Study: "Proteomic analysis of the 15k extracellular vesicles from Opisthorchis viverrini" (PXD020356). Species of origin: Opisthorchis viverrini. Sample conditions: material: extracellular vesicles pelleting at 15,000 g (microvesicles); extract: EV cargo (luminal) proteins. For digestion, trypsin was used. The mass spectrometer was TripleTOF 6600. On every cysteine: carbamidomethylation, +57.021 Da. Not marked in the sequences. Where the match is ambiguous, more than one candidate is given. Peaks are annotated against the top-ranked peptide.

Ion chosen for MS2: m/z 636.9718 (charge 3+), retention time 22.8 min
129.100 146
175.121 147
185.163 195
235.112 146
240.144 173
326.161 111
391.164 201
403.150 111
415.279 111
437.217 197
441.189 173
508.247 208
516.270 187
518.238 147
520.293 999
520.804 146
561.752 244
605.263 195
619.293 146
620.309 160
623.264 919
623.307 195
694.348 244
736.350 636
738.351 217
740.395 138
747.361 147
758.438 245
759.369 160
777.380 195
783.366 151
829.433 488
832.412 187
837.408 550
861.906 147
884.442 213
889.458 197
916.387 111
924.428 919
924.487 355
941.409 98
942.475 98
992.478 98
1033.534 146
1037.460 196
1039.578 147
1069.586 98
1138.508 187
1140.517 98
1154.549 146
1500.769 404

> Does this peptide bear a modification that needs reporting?
None to report.

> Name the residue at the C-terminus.
It is arginine (R).

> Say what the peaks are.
[(175.121, "y1"), (437.217, "y3"), (508.247, "y4"), (623.264, "y5"), (736.350, "y6"), (837.408, "y7"), (924.428, "y8"), (861.906, "y15++"), (884.442, "b7"), (605.263, "y5-H2O"), (561.752, "y10-NH3++")]

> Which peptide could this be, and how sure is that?
WEKPTQNTSTLDAFDR (confidence 0.99)